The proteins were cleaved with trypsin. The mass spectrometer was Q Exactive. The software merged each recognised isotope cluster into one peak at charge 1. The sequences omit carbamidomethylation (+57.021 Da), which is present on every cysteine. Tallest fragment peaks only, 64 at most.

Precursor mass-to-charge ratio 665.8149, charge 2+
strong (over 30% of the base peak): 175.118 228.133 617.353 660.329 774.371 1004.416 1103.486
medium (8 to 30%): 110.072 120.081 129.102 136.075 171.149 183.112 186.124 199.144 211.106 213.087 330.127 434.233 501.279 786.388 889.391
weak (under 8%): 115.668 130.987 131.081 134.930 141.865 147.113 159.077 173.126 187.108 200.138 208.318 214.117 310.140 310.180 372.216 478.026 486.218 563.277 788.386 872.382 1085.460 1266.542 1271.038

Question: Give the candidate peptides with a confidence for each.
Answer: LNVDDNPETASR (prob. 0.99)

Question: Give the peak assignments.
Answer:
y1+ +R 175.118
y4+ +TAS 434.233
y5+ +E 563.277
y6+ +P 660.329
y7+ +N 774.371
y8+ +D 889.391
y9+ +D 1004.416
y10+ +V 1103.486
b2+ +LN 228.133
y8-NH3+ 872.382
y10-H2O+ 1085.460
b2-NH3+ 211.106
b3-NH3+ 310.180
a2+ 200.138
int AS-CO 131.081
int AS 159.077
int NV-CO 186.124
int NV 214.117
int VDD 330.127
int PETAS 486.218

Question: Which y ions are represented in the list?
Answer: y1, y4, y5, y6, y7, y8, y9 and y10.